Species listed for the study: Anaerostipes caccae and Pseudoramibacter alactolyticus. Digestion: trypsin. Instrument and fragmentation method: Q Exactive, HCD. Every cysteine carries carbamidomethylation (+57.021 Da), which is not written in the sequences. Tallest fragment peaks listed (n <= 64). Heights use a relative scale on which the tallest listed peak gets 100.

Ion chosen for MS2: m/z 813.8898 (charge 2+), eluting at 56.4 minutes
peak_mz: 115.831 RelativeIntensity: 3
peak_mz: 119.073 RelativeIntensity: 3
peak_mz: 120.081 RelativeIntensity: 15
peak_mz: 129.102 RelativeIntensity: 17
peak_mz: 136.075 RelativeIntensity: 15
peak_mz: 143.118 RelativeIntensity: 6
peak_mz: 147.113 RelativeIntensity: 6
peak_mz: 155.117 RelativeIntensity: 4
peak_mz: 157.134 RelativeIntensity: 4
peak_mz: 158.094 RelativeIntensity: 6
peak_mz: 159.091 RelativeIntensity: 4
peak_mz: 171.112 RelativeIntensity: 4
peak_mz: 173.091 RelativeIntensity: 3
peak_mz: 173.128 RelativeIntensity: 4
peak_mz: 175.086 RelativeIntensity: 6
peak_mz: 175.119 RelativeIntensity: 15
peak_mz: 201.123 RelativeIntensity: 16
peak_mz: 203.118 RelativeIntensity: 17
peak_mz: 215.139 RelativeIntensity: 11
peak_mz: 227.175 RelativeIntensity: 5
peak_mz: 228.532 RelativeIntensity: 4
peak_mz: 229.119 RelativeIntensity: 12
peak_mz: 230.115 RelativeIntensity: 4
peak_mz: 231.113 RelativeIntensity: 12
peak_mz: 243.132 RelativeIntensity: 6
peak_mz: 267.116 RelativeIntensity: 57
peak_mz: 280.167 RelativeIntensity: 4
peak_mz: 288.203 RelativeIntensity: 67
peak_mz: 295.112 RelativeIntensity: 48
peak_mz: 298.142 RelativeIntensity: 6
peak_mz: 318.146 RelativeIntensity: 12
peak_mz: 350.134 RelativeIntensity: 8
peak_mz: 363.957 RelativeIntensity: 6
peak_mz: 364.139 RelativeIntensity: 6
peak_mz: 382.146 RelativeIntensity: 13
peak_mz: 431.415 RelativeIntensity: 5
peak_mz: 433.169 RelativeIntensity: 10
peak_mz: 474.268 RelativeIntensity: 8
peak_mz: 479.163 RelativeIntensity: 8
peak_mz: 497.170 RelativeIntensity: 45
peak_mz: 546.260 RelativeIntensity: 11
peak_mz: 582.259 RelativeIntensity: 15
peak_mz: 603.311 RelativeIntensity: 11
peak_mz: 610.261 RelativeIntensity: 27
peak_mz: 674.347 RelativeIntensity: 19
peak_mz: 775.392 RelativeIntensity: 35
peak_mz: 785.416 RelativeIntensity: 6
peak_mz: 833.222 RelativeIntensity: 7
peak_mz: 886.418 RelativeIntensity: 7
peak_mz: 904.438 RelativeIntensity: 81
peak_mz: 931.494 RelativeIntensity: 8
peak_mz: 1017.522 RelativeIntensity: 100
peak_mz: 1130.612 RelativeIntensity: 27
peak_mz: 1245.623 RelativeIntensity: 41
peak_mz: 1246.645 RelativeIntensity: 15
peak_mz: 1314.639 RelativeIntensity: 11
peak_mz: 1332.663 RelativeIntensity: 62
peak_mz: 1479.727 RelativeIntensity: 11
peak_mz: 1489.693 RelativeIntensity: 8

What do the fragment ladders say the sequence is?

The precursor m/z of 813.8898 at charge 2+ translates to a neutral mass of 1625.765 Da.

y ions, from the C-terminus, starting at water plus a proton (19.018):
y1 175.119: +156.101 = R
y2 288.203: +113.084 = L/I
y(n) 474.268: +186.065 = a gap consistent with W, or A + D, or E + G
y(n) 603.311: +129.043 = E
y(n) 674.347: +71.036 = A
y(n) 775.392: +101.045 = T
y(n) 904.438: +129.046 = E
y(n) 1017.522: +113.084 = L/I
y(n) 1130.612: +113.090 = L/I
y(n) 1245.623: +115.011 = D
y(n) 1332.663: +87.040 = S
y(n) 1479.727: +147.064 = F
The last y ion falls 147.05 short of MH+, which corresponds to M(+15.99)

b ions in order from the N-terminus, measured from a proton (1.007):
b2 295.112: +294.105 = a gap consistent with F + M(+15.99), or M + Y
b3 382.146: +87.034 = S
b4 497.170: +115.024 = D
b5 610.261: +113.091 = L/I

The steps fix M(+15.99)FSDLLETAE[186.065 Da]LR, where a mass stands for residues that they leave open. L = Leu or Ile.

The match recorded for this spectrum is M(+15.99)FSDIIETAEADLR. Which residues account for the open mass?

186.065 Da is AD, whose residues add up to 186.064.
The peptide's calculated mass is 1625.761 Da.

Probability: 0.99
Annotation:
imm(F) 120.081
y1-NH3 158.094
int TA 173.091
y1 175.119
int DI-CO 201.123
int IE-CO 215.139
int II 227.175
int DI 229.119
b2-CH4SO 231.113
int IE 243.132
a2 267.116
y2 288.203
b2 295.112
b3-CH4SO 318.146
int FSD 350.134
b3 382.146
b4-CH4SO 433.169
y4 474.268
b4-H2O 479.163
b4 497.170
b5-CH4SO 546.260
a5 582.259
y5 603.311
b5 610.261
y6 674.347
y7 775.392
y8 904.438
y9 1017.522
y10 1130.612
y11 1245.623
y12 1332.663
y13 1479.727